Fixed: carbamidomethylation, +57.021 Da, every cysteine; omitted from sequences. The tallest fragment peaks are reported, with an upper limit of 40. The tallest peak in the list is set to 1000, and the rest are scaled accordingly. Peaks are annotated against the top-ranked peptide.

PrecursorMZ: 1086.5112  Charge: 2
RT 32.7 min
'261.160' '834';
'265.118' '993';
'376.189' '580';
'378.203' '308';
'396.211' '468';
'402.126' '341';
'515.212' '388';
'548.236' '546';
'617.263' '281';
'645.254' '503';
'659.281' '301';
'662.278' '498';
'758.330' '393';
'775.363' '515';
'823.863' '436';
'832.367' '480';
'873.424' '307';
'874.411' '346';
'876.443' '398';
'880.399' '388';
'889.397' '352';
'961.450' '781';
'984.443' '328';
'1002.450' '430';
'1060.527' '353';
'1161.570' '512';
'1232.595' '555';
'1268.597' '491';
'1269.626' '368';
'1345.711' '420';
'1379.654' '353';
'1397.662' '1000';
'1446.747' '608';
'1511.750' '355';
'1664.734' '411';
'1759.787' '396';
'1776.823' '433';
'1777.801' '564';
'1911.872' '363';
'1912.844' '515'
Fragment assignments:
  396.211 y3 +YTL
  876.443 y7
  1268.597 y10 +TQY
  1397.662 y11 +E
  1911.872 y16
  261.160 b2 +FL
  376.189 b3 +D
  548.236 b5 +GD
  662.278 b6 +N
  775.363 b7 +I
  832.367 b14++
  1776.823 b15 +I
  378.203 y3-H2O
  1379.654 y11-H2O
  645.254 b6-NH3
  758.330 b7-NH3
  823.863 b14-NH3++
  1759.787 b15-NH3
  880.399 b15-NH3++
  961.450 b16-H2O++
  265.118 int YT
  402.126 int DGDN
Best match: FLDGDNIETQYHETIYTL [0.99]
Chemical formula: C98H142N22O34; Calculated monoisotopic mass: 2171.0059 Da; Explained intensity: 61%; Backbone bonds with an ion: 9 of 17; Observed mass: 2171.008 Da; Peptide ends: one end was not made by the enzyme; Stretches of unproven order: F1-L2, G4-D5, T9-Y11, H12-T14, Y16-L18

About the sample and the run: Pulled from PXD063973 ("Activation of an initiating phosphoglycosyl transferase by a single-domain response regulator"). In terms of species, the sample is from Myxococcus xanthus DK 1622. The sample: strain: DK1622 background; material: cells. Enzyme: trypsin. The instrument in this experiment was Orbitrap Exploris 480; ions were fragmented by HCD.